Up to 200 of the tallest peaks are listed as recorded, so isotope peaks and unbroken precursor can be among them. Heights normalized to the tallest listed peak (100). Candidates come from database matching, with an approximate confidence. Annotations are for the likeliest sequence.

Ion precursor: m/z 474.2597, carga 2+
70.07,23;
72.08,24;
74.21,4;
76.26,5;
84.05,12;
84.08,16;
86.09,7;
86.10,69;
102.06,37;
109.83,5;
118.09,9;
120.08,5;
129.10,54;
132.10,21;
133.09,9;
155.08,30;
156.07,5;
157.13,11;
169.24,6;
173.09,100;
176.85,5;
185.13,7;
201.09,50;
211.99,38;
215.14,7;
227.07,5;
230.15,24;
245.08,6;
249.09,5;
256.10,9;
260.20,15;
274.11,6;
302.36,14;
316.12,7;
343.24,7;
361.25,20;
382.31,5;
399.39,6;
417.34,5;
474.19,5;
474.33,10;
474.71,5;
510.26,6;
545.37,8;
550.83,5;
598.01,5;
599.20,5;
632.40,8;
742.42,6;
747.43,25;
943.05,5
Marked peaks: 173.09 [a2] | 86.10 [imm. L/I] | 201.09 [b2] | 102.06 [imm. E] | 747.43 [y7] | 230.15 [internal TK] | 132.10 [y1] | 361.25 [y3] | 84.08 [imm. K-NH3] | 260.20 [y2] | 84.05 [imm. E-H2O] | 157.13 [internal AL-CO] | 256.10 [internal DSA-H2O] | 632.40 [y6] | 545.37 [y5] | 343.24 [y3-H2O] | 185.13 [internal AL] | 316.12 [b3] | 215.14 [internal LT] | 245.08 [internal ED] | 274.11 [internal DSA] | 227.07 [internal ED-H2O]
Suggested sequence: AEDSALTKL [99%]
Mods: none
Formula: C40H70N10O16
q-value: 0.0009
From protein: Transformation/transcription domain-associated protein (TRRAP, Q9Y4A5)
Stretches of unproven order: A1-E2, A5-L6

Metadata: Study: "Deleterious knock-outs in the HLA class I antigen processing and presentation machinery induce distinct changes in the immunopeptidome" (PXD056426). The sample comes from Homo sapiens. Sample details: strain: HAP1; material: cultured cells; extract: HLA class I immunopeptides (W6/32 immunoprecipitation). Prep note: protease digestion skipped. The spectra come from Q Exactive HF, and fragmentation was by HCD.